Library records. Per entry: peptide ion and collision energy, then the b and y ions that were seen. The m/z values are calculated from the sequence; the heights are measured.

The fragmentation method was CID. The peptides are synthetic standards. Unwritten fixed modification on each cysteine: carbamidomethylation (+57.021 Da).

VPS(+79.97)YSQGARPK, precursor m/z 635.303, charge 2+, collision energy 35
- 197.128,"2" "b2"
- 244.166,"7" "y2"
- 364.127,"3" "b3"
- 372.212,"2" "y7++"
- 400.267,"7" "y3"
- 453.743,"9" "y8++"
- 471.304,"5" "y4"
- 513.724,"2" "b9++"
- 527.190,"2" "b4"
- 528.325,"15" "y5"
- 537.242,"100" "y9++"
- 562.250,"3" "b10++"
- 614.222,"3" "b5"
- 656.384,"5" "y6"
- 742.281,"2" "b6"
- 743.416,"7" "y7"
- 870.339,"2" "b8"
- 906.479,"11" "y8"
- 1026.440,"8" "b9"
- 1073.478,"3" "y9"

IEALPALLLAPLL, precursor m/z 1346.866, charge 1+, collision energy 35
- 595.345,"3" "b6"
- 708.429,"8" "b7"
- 821.513,"25" "b8"
- 920.618,"4" "y9"
- 934.597,"20" "b9"
- 1005.634,"100" "b10"
- 1033.702,"1" "y10"
- 1102.687,"4" "b11"
- 1215.771,"16" "b12"
- 1233.782,"2" "y12"

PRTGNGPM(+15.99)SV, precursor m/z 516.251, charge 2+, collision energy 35
- 205.118,"14" "y2"
- 254.161,"26" "b2"
- 340.677,"3" "b7++"
- 352.154,"6" "y3"
- 355.209,"6" "b3"
- 412.230,"9" "b4"
- 414.195,"51" "b8++"
- 449.206,"100" "y4"
- 457.711,"63" "b9++"
- 506.228,"34" "y5"
- 526.273,"29" "b5"
- 583.295,"23" "b6"
- 680.347,"3" "b7"
- 778.340,"23" "y8"
- 827.383,"26" "b8"